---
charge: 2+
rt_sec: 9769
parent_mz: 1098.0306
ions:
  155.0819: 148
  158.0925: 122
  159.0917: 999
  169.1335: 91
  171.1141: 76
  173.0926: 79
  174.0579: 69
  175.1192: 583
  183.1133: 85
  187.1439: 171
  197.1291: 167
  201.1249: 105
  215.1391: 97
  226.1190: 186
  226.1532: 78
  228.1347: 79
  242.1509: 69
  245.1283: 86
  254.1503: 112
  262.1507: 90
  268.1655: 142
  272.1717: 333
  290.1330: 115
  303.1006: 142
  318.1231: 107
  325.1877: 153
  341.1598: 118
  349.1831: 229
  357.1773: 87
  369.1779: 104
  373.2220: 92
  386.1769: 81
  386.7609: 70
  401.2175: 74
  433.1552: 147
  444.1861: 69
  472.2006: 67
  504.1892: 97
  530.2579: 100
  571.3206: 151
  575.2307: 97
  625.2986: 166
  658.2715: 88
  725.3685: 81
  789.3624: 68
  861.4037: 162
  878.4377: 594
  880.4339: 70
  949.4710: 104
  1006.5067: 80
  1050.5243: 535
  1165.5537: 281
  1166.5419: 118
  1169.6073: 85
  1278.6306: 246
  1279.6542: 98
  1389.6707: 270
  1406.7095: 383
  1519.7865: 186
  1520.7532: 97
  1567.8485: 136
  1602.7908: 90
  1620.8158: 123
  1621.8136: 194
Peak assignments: 175.1192 is y1 +R | 262.1507 is y2 +S | 349.1831 is y3 +S | 625.2986 is y5 +FE | 878.4377 is y8 +PGV | 949.4710 is y9 +A | 1050.5243 is y10 +T | 1165.5537 is y11 +D | 1278.6306 is y12 +L | 1406.7095 is y13 +Q | 1519.7865 is y14 +I | 1620.8158 is y15 +T | 504.1892 is b4 | 575.2307 is b5 +A | 789.3624 is b7 +TI | 158.0925 is y1-NH3 | 245.1283 is y2-NH3 | 861.4037 is y8-NH3 | 1389.6707 is y13-NH3 | 1602.7908 is y15-H2O | 658.2715 is b6-H2O | 155.0819 is internal PG | 173.0926 is internal AT | 187.1439 is internal TI-CO | 197.1291 is internal TI-H2O | 215.1391 is internal TI | 226.1190 is internal APG | 242.1509 is internal IQ | 254.1503 is internal PGV | 325.1877 is internal APGV | 357.1773 is internal QLD | 401.2175 is internal PGVF | 433.1552 is internal DMW | 530.2579 is internal PGVFE | 159.0917 is imm. W | 1621.8136 is y15 iso1
Rank 1: ADMWATIQLDTAPGVFESSR (prob. 99%)
Calculated mass: 2194.0365 Da | Precursor mass error: +4.6 ppm | Matched intensity: 72% | Bond coverage: 13 of 19 | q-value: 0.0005 | Measured neutral mass: 2194.047 Da | Stretches of unproven order: A1-W4, P13-V15, F16-E17

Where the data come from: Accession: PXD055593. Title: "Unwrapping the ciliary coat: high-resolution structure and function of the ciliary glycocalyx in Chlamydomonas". The sample analysed here came from Chlamydomonas reinhardtii. Sample conditions: strain: M32; genotype: wild type; material: isolated cilia. Digestion was done with trypsin. Spectra from Q Exactive HF, fragmentation method HCD.